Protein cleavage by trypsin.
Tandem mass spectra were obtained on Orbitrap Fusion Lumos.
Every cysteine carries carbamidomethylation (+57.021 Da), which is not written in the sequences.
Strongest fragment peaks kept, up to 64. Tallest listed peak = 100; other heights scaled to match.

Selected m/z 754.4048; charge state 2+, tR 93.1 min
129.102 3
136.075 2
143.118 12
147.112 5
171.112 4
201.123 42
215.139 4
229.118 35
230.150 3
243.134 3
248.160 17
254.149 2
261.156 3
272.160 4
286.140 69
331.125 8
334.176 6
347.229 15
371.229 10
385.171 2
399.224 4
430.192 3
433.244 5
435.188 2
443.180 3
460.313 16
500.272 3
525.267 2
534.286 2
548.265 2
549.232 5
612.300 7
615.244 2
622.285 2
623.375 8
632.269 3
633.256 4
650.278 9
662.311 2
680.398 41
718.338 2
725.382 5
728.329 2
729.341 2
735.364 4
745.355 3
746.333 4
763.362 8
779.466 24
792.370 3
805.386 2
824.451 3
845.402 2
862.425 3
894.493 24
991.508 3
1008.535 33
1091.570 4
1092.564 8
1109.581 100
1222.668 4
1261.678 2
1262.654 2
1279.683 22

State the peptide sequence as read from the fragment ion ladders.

The precursor sits at m/z 754.4048 with charge 2+, so the neutral mass is 1506.795 Da.

y series (read from the C-terminus; start 19.018, water plus a proton):
y1 147.112: +128.094 = K
y2 248.160: +101.048 = T
y3 347.229: +99.069 = V
y4 460.313: +113.084 = L/I
y5 623.375: +163.062 = Y
y6 680.398: +57.023 = G
y7 779.466: +99.068 = V
y8 894.493: +115.027 = D
y9 1008.535: +114.042 = N
y10 1109.581: +101.046 = T
y11 1222.668: +113.087 = L/I
y12 1279.683: +57.015 = G
Delta mass, final y ion to intact peptide (MH+): 228.12 = tentatively D + L/I, or E + V, order unknown

b-ion ladder, read starting at the N-terminus, from a single proton (1.007):
b2 229.118: +228.111 = tentatively D + L/I, or E + V, or M + P, order unknown
b3 286.140: +57.022 = G
b4 399.224: +113.084 = L/I
b5 500.272: +101.048 = T
b7 729.341: +229.069 = tentatively D + N, order unknown

From these steps alone: [228.111 Da]GLTNDVGYLVTK. Leu and Ile weigh the same, so both are written L.

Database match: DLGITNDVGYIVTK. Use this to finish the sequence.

DL weighs 228.111, for the gap of 228.111.
Calculated mass 1506.793 Da; observed 1506.795 Da.

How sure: 99%
Fragment assignments: 129.102: y1-H2O; 136.075: Y immonium; 143.118: internal LG-CO; 147.112: y1; 171.112: internal LG; 201.123: a2; 215.139: internal IT; 229.118: b2; 230.150: y2-H2O; 248.160: y2; 254.149: internal GIT-H2O; 272.160: internal GIT; 286.140: b3; 331.125: internal TND; 334.176: internal GYI; 347.229: y3; 371.229: a4; 399.224: b4; 430.192: internal TNDV; 433.244: internal VGYI; 435.188: internal DVGY; 460.313: y4; 500.272: b5; 623.375: y5; 680.398: y6; 729.341: b7; 779.466: y7; 894.493: y8; 991.508: y9-NH3; 1008.535: y9; 1091.570: y10-H2O; 1092.564: y10-NH3; 1109.581: y10; 1222.668: y11; 1261.678: y12-H2O; 1262.654: y12-NH3; 1279.683: y12